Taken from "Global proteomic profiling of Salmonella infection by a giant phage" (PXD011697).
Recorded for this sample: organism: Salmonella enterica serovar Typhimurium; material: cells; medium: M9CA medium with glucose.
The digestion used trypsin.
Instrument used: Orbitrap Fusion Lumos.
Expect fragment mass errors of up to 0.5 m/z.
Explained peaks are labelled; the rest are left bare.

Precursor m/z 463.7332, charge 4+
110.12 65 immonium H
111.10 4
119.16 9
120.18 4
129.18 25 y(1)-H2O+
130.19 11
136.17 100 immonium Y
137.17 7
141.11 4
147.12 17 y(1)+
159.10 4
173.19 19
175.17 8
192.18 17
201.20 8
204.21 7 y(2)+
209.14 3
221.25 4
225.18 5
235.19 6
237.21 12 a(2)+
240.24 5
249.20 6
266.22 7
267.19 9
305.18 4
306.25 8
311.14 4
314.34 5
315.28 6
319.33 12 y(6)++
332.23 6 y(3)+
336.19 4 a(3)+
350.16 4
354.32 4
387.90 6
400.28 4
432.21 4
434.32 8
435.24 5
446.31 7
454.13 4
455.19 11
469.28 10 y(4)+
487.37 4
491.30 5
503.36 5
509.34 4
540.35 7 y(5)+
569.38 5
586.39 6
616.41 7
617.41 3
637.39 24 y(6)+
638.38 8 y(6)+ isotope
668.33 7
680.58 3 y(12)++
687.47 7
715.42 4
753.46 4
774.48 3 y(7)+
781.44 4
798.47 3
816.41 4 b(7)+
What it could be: {"YTVEHSVYVHPAHQGK": 0.99}
Monoisotopic mass: 1850.9064 Da
Share of listed intensity explained: 51%
Bonds covered: 9 of 15
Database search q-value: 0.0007
Measured neutral mass: 1850.904 Da